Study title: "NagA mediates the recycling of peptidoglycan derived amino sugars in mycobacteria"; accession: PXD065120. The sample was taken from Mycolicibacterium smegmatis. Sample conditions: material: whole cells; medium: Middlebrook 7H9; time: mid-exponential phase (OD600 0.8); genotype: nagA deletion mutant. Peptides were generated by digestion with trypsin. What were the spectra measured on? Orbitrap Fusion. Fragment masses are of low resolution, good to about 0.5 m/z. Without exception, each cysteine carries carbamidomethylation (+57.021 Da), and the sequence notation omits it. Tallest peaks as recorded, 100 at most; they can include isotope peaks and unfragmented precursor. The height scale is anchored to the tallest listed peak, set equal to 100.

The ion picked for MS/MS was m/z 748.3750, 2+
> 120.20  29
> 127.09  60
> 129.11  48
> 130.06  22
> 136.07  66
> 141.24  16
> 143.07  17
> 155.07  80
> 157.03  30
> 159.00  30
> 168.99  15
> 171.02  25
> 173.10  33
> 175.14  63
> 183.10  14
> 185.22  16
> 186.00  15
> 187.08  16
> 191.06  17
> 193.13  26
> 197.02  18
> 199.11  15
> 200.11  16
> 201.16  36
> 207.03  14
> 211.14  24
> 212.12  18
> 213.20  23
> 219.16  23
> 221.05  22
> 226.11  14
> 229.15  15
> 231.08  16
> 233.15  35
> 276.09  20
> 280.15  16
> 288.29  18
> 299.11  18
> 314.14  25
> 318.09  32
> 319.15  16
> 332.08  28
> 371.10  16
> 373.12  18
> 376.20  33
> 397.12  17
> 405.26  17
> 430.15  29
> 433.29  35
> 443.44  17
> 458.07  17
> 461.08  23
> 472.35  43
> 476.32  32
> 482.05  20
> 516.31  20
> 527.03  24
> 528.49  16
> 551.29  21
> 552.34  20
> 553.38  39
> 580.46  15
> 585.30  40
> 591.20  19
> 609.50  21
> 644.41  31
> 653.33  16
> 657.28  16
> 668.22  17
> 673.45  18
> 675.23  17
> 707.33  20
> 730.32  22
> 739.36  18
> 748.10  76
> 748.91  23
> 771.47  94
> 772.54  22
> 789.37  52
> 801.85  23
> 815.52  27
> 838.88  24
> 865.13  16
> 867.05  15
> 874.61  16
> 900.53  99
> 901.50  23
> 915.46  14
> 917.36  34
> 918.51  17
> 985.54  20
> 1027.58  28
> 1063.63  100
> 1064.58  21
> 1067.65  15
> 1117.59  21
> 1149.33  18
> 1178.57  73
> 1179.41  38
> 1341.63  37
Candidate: GPYDYEGELALLR (confidence 0.99)
Mods: none | Precursor mass error: -0.0 ppm | Share of listed intensity explained: 37% | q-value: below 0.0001 | Source protein: Precorrin-6x reductase (cobK, A0QZ29) | Observed mass: 1494.735 Da
Fragment matches:
- 127.09: a(2)
- 136.07: imm(Y)
- 155.07: b(2)
- 157.03: y(1)-H2O
- 175.14: y(1)
- 288.29: y(2)
- 318.09: b(3)
- 405.26: a(4)
- 433.29: b(4)
- 472.35: y(4)
- 585.30: y(5)
- 707.33: b(6)-H2O
- 739.36: parent-H2O(2+)
- 771.47: y(7)
- 772.54: y(7) iso1
- 900.53: y(8)
- 901.50: y(8) iso1
- 1063.63: y(9)
- 1064.58: y(9) iso1
- 1178.57: y(10)
- 1179.41: y(10) iso1
- 1341.63: y(11)